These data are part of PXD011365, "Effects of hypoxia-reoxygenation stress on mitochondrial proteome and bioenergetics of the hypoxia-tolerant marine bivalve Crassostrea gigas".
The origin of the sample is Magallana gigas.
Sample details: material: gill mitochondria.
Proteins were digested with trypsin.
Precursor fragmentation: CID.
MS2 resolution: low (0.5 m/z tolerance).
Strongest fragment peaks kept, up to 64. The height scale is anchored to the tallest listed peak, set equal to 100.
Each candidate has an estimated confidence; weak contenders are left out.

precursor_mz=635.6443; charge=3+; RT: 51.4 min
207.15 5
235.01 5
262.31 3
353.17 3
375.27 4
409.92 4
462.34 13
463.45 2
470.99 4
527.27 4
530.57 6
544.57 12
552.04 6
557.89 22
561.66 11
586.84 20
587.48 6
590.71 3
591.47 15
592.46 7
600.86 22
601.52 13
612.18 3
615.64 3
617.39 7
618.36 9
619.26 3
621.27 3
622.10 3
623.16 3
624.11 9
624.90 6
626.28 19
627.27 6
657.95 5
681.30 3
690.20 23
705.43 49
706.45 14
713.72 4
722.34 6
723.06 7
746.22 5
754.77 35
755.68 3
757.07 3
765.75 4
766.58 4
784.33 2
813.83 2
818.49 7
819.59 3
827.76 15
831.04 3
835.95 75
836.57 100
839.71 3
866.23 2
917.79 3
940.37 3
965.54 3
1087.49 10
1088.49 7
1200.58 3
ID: AYYEQERFINESLSR
Assignment confidence: very strong
Modifications: none
Molecular formula: C84H125N23O28
Calculated mass: 1903.9064 Da
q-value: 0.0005
Stretches of unproven order: A1-Y2, S14-R15
Fragment annotation:
207.15 a2+
262.31 y2+
375.27 y3+
409.92 y7++
462.34 y4+
463.45 y4+ M+1
470.99 b7++
527.27 b4+
544.57 b8++
557.89 y13+++
561.66 y9++
591.47 y5+
592.46 y5+ M+1
600.86 b9++
626.28 y10++
657.95 b10++
690.20 y11++
705.43 y6+
706.45 y6+ M+1
722.34 b11++
754.77 y12++
784.33 b6+
818.49 y7+
819.59 y7+ M+1
835.95 y13++
965.54 y8+
1087.49 b8+
1088.49 b8+ M+1
1200.58 b9+